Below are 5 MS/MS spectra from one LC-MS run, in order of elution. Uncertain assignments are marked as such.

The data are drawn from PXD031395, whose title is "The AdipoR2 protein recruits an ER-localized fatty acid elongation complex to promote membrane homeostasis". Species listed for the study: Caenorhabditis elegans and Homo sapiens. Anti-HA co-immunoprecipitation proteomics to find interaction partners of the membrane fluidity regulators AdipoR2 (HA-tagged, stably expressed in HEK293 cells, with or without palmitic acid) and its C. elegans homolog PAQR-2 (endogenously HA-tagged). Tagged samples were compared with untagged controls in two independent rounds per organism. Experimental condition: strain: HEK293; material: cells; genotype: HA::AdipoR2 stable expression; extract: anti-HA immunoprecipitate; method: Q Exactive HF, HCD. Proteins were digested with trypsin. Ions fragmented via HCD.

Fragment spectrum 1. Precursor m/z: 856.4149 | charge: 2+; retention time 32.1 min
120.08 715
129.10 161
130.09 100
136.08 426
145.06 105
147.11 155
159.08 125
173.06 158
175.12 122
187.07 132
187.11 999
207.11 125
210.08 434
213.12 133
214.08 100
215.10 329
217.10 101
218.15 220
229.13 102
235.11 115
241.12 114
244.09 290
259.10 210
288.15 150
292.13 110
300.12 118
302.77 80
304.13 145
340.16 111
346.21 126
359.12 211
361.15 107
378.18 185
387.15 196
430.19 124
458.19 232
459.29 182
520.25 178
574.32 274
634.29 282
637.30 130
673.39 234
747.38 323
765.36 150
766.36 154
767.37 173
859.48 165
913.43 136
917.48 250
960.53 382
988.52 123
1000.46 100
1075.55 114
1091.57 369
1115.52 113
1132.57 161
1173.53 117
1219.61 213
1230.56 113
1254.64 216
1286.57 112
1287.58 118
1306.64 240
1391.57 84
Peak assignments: 147.11 y1; 218.15 y2; 346.21 y3; 459.29 y4; 574.32 y5; 673.39 y6; 859.48 y7; 960.53 y8; 1091.57 y9; 1254.64 y10; 215.10 b2; 387.15 b4; 458.19 b5; 129.10 y1-H2O; 130.09 y1-NH3; 187.11 a2; 430.19 a5; 244.09 int. DGA; 292.13 int. GAY; 136.08 imm Y
Shortlist: {"DVDGAYMTK[Carboxymethyl]VDLQAK": "75%", "something unlisted": "25%"}
Observed mass: 1710.815 Da

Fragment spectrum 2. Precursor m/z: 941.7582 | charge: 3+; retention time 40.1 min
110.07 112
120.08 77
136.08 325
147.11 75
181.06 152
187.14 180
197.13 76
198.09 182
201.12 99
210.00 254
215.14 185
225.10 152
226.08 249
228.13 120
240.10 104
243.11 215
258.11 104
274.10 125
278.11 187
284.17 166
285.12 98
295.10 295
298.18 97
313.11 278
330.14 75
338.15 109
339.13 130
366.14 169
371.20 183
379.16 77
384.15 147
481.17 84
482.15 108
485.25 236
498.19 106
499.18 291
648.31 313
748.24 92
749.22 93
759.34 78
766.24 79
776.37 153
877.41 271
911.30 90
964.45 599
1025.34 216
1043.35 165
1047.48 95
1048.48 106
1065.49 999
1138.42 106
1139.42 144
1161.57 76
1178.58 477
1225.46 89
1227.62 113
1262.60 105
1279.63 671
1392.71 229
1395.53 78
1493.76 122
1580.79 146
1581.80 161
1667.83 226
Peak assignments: 147.11 y1; 284.17 y2; 371.20 y3; 485.25 y4; 648.31 y5; 776.37 y6; 877.41 y7; 964.45 y8; 1065.49 y9; 1178.58 y10; 1279.63 y11; 1392.71 y12; 1493.76 y13; 1580.79 y14; 1667.83 y15; 243.11 b2; 330.14 b3; 766.24 b7; 1043.35 b9; 759.34 y6-NH3; 1047.48 y9-H2O; 1048.48 y9-NH3; 1262.60 y11-NH3; 225.10 b2-H2O; 226.08 b2-NH3; 313.11 b3-NH3; 384.15 b4-NH3; 498.19 b5-H2O; 499.18 b5-NH3; 748.24 b7-H2O; 749.22 b7-NH3; 911.30 b8-H2O; 1025.34 b9-H2O; 1138.42 b10-H2O; 1139.42 b10-NH3; 1225.46 b11-H2O; 187.14 int. TL-CO; 197.13 int. TL-H2O; 201.12 int. LS; 215.14 int. TL; 228.13 int. NL; 274.10 int. SAD; 278.11 int. YN; 379.16 int. TYN; 110.07 imm H; 136.08 imm Y; 1581.80 y14 M+1
Shortlist: {"QNSADC[Methylthio]TYNLSSTLTLTSTQYNSHK": "99%"}
Formula: C116H183N33O45S2 | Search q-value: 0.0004 | Observed mass: 2822.253 Da

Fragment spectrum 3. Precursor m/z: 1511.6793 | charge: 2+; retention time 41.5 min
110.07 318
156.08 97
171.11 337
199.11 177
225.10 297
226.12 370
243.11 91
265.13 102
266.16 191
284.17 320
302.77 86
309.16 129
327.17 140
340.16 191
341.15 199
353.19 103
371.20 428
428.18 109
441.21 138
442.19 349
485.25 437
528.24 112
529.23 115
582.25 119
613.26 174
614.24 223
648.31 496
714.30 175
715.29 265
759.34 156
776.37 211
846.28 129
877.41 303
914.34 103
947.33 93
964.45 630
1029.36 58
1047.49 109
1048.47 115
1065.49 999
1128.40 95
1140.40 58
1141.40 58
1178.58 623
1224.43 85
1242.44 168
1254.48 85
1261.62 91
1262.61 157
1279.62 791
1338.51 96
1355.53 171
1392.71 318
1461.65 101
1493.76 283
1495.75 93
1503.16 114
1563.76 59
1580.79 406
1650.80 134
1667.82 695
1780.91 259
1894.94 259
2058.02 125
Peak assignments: 284.17 y2; 371.20 y3; 485.25 y4; 648.31 y5; 776.37 y6; 877.41 y7; 964.45 y8; 1065.49 y9; 1178.58 y10; 1279.62 y11; 1392.71 y12; 1493.76 y13; 1580.79 y14; 1667.82 y15; 1780.91 y16; 1894.94 y17; 2058.02 y18; 199.11 b2; 327.17 b3; 442.19 b4; 529.23 b5; 715.29 b7; 1128.40 b10; 1242.44 b11; 1355.53 b12; 266.16 y2-H2O; 353.19 y3-H2O; 759.34 y6-NH3; 1047.49 y9-H2O; 1048.47 y9-NH3; 1261.62 y11-H2O; 1262.61 y11-NH3; 1563.76 y14-NH3; 1650.80 y15-NH3; 309.16 b3-H2O; 582.25 b6-H2O; 846.28 b8-H2O; 947.33 b9-H2O; 1224.43 b11-H2O; 171.11 a2; 1503.16 p-NH3 2+; 225.10 int. SH; 226.12 int. PQ; 341.15 int. PQN[Deamidated]; 428.18 int. PQN[Deamidated]S; 614.24 int. PQN[Deamidated]SAD; 110.07 imm H
Shortlist: {"TPQN[Deamidated]SADC[Methylthio]TYNLSSTLTLTSTQYNSHK": "90%"}
Formula: C125H196N34O49S2 | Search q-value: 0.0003 | Observed mass: 3021.344 Da

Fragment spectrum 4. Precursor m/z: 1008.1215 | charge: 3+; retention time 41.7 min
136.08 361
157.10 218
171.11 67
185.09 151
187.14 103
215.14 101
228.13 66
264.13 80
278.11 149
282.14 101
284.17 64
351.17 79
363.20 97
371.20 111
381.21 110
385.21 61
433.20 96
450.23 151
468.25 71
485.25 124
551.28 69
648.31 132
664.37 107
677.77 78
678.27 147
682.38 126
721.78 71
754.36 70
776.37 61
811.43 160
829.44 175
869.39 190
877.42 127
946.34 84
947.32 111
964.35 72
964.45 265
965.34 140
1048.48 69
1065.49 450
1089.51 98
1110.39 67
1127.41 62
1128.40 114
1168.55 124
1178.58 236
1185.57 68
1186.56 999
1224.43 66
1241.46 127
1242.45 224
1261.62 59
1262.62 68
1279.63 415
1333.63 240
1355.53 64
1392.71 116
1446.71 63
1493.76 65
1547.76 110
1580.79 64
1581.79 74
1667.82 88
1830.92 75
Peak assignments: 284.17 y2; 371.20 y3; 485.25 y4; 648.31 y5; 776.37 y6; 877.42 y7; 964.45 y8; 1065.49 y9; 1178.58 y10; 1279.63 y11; 1392.71 y12; 1493.76 y13; 1580.79 y14; 1667.82 y15; 964.35 b9; 1127.41 b10; 1241.46 b11; 1048.48 y9-NH3; 1261.62 y11-H2O; 946.34 b9-H2O; 947.32 b9-NH3; 1110.39 b10-NH3; 1224.43 b11-NH3; 171.11 a2; 187.14 int. TL-CO; 215.14 int. TL; 228.13 int. NL; 278.11 int. YN; 136.08 imm Y; 1262.62 y11-H2O M+1; 1581.79 y14 M+1
Shortlist: {"TPQNSADC[Methylthio]TYNLSSTLTLTSTQYNSHK at M+1": "65%", "TPQN[Deamidated]SADC[Methylthio]TYNLSSTLTLTSTQYNSHK": "15%", "TPQNSADC[Methylthio]TYN[Deamidated]LSSTLTLTSTQYNSHK": "10%", "something unlisted": "10%"}
Observed mass: 3021.343 Da (M+1 peak)

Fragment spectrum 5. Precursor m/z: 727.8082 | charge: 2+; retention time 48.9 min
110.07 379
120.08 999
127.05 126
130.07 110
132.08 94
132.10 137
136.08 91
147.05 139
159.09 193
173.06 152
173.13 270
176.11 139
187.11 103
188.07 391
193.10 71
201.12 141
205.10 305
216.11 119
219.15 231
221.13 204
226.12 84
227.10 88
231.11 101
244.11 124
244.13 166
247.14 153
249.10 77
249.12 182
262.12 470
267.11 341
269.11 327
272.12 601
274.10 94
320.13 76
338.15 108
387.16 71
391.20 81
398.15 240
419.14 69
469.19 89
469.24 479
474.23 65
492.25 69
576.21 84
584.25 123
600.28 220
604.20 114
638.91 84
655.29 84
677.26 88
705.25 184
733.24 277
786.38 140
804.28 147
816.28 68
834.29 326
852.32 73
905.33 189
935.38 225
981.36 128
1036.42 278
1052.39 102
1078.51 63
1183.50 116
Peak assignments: 132.10 y1; 469.24 y4; 600.28 y5; 786.38 y7; 935.38 y8; 1036.42 y9; 1183.50 y10; 173.06 b2; 272.12 b3; 244.13 a3; 320.13 int. HEA-H2O; 338.15 int. HEA; 398.15 int. MHE; 469.19 int. MHEA; 110.07 imm H; 120.08 imm F
Shortlist: {"GDVFTC[Methylthio]SVMHEAL": "99%"}
Formula: C61H95N15O20S3 | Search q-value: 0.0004 | Observed mass: 1453.602 Da